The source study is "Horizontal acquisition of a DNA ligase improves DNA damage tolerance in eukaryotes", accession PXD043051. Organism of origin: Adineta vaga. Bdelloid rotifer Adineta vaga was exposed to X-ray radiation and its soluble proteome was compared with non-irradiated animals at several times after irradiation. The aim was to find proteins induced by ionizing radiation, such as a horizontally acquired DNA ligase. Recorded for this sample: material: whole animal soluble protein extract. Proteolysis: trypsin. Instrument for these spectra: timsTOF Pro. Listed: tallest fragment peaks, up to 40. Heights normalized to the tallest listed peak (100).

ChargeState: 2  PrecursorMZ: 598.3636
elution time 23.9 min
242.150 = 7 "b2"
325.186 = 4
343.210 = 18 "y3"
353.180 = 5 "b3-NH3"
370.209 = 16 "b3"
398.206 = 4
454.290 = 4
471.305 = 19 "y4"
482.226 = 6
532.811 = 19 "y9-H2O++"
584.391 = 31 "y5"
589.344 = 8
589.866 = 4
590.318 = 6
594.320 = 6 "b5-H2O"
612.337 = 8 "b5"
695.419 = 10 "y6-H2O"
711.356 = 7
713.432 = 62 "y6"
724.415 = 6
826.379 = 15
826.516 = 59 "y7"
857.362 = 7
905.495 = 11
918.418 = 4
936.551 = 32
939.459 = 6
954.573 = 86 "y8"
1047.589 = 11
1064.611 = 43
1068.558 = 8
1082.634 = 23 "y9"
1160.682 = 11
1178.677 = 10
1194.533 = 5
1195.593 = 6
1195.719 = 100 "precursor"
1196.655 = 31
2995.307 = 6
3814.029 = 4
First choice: LQQLEIKPAR (99%)
Modified residues: none
Elemental formula: C53H94N16O15
Precursor error: +3.5 ppm
Cleavages seen: 7 of 9
Observed mass: 1194.713 Da
Order taken from the database: P8-R10